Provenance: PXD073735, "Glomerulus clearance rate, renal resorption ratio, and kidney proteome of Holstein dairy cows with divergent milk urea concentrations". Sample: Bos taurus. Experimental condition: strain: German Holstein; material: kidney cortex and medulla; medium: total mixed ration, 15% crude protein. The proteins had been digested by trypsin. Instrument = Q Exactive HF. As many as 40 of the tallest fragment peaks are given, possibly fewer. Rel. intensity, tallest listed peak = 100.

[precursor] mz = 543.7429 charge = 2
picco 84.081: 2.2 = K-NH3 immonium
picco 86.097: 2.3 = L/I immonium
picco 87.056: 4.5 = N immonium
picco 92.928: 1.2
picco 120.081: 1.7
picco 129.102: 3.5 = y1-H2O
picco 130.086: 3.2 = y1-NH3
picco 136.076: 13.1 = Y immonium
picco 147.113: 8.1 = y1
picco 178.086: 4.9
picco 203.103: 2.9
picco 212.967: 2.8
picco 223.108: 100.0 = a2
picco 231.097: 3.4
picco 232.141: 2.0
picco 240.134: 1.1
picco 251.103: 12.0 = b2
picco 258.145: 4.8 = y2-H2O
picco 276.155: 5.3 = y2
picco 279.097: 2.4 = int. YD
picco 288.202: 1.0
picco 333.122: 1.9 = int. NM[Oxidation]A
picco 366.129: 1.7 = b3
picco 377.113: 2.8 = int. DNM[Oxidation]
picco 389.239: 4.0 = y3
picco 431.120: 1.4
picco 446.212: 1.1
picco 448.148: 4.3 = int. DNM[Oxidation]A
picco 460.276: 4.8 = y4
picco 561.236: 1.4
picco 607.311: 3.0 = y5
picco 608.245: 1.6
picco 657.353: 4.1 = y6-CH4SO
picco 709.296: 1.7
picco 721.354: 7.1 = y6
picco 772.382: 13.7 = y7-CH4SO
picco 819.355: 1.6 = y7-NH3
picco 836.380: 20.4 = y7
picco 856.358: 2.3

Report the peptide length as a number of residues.
Its length is 9 residues.

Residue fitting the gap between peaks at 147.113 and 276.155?
The gap amounts to 129.042; the matching residue is glutamate (E) at residue mass 129.043.

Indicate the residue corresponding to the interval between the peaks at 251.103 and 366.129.
Peak-to-peak difference 115.026; matches aspartate (D), residue mass 115.027.

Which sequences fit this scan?
SYDNM[Oxidation]ALEK (confidence 0.99)

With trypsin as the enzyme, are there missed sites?
No missed sites.

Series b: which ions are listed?
b2 and b3.

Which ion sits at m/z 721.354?
m/z 721.354 corresponds to y6, i.e. the last 6 residues (NMALEK), charge 1+.